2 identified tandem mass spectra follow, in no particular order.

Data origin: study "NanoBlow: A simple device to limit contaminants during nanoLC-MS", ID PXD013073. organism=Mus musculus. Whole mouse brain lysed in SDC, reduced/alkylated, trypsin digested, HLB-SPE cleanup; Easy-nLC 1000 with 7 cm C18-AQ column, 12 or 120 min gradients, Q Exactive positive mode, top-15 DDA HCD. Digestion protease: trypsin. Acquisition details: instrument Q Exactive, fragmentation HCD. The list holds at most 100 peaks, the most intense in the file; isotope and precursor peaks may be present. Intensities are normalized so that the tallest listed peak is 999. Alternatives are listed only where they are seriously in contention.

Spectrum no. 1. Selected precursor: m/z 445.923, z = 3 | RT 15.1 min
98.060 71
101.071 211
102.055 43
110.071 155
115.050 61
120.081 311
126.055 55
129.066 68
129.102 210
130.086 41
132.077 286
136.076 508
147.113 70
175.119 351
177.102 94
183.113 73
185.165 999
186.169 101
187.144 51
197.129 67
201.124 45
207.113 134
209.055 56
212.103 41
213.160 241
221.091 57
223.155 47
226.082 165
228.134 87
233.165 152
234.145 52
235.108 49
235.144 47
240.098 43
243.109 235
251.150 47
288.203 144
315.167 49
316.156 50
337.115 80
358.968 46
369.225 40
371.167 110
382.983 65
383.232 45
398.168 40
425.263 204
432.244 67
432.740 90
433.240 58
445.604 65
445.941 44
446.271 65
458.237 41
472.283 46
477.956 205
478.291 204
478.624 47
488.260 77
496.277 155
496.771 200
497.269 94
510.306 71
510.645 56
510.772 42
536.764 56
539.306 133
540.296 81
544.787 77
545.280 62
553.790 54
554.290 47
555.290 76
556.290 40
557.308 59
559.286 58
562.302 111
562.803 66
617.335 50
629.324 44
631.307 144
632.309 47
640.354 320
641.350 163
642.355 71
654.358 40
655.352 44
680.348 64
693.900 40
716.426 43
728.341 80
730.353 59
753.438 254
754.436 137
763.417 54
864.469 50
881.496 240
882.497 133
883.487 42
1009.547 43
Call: VLNQQLTNHIR (almost certain, 99%)
Elemental formula: C57H98N20O17
Precursor neutral mass: 1334.747 Da
Order not fixed by the main ion series: V1-L2
Fragment matches:
101.071 Imm-Q
110.071 Imm-H
175.119 y(1)
185.165 a(2)
186.169 a(2) M+1
213.160 b(2)
288.203 y(2)
371.167 int. NQQ
425.263 y(3)
432.244 y(7)-H2O^2
432.740 y(7)-NH3^2
433.240 y(7)-NH3^2 M+1
496.277 y(8)-H2O^2
496.771 y(8)-NH3^2
497.269 y(8)-NH3^2 M+1
539.306 y(4)
553.790 y(9)-NH3^2
554.290 y(9)-NH3^2 M+1
562.302 y(9)^2
562.803 y(9)^2 M+1
640.354 y(5)
753.438 y(6)
754.436 y(6) M+1
864.469 y(7)-NH3
881.496 y(7)
882.497 y(7) M+1
1009.547 y(8)

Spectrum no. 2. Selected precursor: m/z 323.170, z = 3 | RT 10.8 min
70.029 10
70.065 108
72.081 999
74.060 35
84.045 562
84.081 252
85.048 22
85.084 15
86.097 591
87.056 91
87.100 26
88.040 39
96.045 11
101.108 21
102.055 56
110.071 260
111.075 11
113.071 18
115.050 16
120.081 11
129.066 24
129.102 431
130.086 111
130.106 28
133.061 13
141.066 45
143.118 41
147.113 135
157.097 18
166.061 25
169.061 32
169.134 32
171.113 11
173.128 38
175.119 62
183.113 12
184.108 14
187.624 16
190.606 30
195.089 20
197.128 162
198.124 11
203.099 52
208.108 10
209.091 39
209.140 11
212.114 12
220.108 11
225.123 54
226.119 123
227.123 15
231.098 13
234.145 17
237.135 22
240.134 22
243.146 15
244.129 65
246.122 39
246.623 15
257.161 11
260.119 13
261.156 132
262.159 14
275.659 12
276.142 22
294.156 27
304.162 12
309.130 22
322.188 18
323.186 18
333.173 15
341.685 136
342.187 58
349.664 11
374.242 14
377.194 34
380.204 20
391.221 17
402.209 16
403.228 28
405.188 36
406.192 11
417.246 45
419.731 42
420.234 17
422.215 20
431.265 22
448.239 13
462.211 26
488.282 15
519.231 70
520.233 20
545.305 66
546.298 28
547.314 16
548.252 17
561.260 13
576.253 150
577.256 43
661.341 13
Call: EGVHGGGLNK (almost certain, 99%)
Elemental formula: C40H66N14O14
Precursor neutral mass: 966.488 Da
Order not fixed by the main ion series: none
Fragment matches:
72.081 Imm-V
74.060 y(1)^2
84.045 Imm-E-H2O
84.081 Imm-K-NH3
85.048 Imm-E-H2O M+1
85.084 Imm-K-NH3 M+1
86.097 Imm-L/I
87.056 Imm-N
87.100 Imm-L/I M+1
101.108 Imm-K
102.055 a(1)
110.071 Imm-H
111.075 Imm-H M+1
115.050 int. GG
129.102 y(1)-H2O
130.086 y(1)-NH3
130.106 y(1)-H2O M+1
143.118 int. GL-CO
147.113 y(1)
157.097 int. GV
169.061 b(2)-H2O
171.113 int. GL
187.624 y(3)^2
195.089 int. HG
203.099 b(4)-H2O^2
209.140 int. VH-CO
237.135 int. VH
243.146 y(2)-H2O
244.129 y(2)-NH3
260.119 b(6)-H2O^2
261.156 y(2)
262.159 y(2) M+1
294.156 int. GVH
309.130 int. HGGG
333.173 y(7)-NH3^2
341.685 y(7)^2
342.187 y(7)^2 M+1
374.242 y(3)
391.221 y(8)^2
405.188 b(4)-H2O
406.192 b(4)-H2O M+1
419.731 y(9)^2
420.234 y(9)^2 M+1
431.265 y(4)
462.211 b(5)-H2O
488.282 y(5)
519.231 b(6)-H2O
520.233 b(6)-H2O M+1
545.305 y(6)
576.253 b(7)-H2O
577.256 b(7)-H2O M+1